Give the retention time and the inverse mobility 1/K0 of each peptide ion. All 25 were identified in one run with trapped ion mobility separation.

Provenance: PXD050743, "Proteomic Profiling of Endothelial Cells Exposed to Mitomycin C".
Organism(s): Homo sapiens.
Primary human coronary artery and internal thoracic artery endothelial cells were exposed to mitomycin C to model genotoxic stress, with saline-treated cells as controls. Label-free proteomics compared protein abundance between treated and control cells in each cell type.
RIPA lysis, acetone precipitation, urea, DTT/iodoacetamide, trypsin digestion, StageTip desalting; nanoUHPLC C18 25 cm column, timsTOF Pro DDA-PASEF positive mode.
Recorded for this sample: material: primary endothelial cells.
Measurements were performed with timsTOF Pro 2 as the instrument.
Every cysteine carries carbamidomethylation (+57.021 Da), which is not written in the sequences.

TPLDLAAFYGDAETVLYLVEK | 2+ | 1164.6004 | 64.1 min | 1.330
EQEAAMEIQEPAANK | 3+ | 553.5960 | 26.7 min | 0.859
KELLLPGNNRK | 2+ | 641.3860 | 10.7 min | 0.952
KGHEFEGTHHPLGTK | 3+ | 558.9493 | 6.8 min | 0.851
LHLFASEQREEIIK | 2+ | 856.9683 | 25.4 min | 1.149
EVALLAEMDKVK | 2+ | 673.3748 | 37.5 min | 1.028
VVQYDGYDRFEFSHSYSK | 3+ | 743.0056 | 25.6 min | 0.959
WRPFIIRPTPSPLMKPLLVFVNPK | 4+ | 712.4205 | 58.7 min | 1.031
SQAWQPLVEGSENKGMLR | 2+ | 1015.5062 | 32.4 min | 1.250
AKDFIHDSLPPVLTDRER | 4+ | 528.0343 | 32.5 min | 0.845
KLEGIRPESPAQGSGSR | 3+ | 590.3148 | 10.1 min | 0.839
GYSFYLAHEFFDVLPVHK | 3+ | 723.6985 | 58.0 min | 0.963
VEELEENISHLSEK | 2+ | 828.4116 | 23.7 min | 1.099
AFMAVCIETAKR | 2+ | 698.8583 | 25.8 min | 1.015
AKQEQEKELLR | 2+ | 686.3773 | 7.8 min | 0.997
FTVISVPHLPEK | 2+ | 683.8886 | 38.2 min | 1.041
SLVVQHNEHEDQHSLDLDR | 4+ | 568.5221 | 14.5 min | 0.872
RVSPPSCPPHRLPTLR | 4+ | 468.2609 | 16.6 min | 0.829
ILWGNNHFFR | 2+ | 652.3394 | 35.8 min | 0.983
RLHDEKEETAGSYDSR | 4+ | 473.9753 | 6.4 min | 0.814
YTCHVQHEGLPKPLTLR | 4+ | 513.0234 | 19.6 min | 0.870
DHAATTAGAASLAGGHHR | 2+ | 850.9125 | 7.7 min | 1.189
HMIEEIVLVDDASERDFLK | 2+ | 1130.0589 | 48.1 min | 1.363
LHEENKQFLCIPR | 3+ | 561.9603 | 21.9 min | 0.852
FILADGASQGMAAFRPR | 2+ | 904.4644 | 40.5 min | 1.224